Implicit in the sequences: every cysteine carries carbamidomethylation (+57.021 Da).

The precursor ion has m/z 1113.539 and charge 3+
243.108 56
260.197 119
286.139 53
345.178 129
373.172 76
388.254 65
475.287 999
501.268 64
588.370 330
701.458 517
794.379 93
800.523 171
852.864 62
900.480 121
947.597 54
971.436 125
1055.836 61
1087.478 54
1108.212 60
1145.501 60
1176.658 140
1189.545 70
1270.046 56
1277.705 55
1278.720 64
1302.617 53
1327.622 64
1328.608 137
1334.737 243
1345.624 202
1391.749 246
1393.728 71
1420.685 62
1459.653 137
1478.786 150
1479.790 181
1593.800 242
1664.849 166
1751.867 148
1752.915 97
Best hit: (carb)-LESKPSNGDSSSINQSADSGGTDNFVLISQLK, secure
PTMs: carbamylation on the N-terminus | Elemental formula: C138H224N40O56 | Intensity explained: 85% | Bond coverage: 23 of 31 | Measured neutral mass: 3337.595 Da
Matched peaks: NQ internal = 243.11; y2 = 260.20; b2 = 286.14; a3 = 345.18; b3 = 373.17; y3 = 388.25; y4 = 475.29; b4 = 501.27; y5 = 588.37; y6 = 701.46; y7 = 800.52; y8 = 947.60; b9 = 971.44; b11 = 1145.50; y10 = 1176.66; b25^2+ = 1270.05; y11 = 1277.71; y26^2+ = 1327.62; b13-NH3 = 1328.61; y12 = 1334.74; b13 = 1345.62; y13 = 1391.75; b14 = 1459.65; y14 = 1478.79; y14 isotope = 1479.79; y15 = 1593.80; y16 = 1664.85; y17 = 1751.87

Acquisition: Sample organism: Homo sapiens. Conditions of this sample: strain: U2OS; treatment: hydroxyurea; time: 2 h; extract: His10-SUMO-2 conjugate purification (denaturing). enzyme=trypsin. Fragmentation was carried out by HCD.